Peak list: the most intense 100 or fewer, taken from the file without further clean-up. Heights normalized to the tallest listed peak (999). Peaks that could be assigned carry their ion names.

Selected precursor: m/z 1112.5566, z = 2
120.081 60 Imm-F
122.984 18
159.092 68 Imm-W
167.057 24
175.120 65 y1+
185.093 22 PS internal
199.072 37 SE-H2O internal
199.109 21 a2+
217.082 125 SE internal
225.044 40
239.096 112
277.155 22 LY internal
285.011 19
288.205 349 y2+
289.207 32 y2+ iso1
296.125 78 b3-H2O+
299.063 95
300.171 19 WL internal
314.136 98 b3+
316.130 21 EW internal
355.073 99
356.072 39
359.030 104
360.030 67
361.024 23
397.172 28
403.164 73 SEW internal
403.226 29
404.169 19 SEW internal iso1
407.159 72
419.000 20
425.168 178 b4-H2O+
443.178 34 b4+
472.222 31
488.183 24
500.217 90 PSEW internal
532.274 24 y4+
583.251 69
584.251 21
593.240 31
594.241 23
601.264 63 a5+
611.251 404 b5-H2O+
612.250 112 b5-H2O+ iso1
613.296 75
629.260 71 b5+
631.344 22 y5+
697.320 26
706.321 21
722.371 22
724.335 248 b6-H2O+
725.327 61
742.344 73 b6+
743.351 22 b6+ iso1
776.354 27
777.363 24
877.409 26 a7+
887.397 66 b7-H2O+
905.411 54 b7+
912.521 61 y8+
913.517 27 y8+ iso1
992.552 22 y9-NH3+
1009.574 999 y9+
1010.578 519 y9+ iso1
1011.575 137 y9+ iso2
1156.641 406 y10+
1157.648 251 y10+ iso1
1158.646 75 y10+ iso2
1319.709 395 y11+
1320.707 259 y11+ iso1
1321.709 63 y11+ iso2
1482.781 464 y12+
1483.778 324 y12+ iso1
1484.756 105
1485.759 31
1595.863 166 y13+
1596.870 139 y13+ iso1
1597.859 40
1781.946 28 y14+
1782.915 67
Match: EPSEWLYYFPPLAVEDLR
ID confidence: 99%
Close rivals: -
Share of listed intensity explained: 82%
Bond coverage: 12 of 17
Observed mass: 2223.099 Da
Residues the ladder does not order: E1-S3, P11-A13, E15-D16

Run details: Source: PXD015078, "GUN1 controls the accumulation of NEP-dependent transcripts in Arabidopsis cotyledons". In terms of species, the sample is from Arabidopsis thaliana. Sample details: strain: Col-0; genotype: wild type; material: seedlings (cotyledons); treatment: lincomycin; time: 6 days after sowing; extract: soluble protein fraction. Digested with trypsin. Spectra from Q Exactive.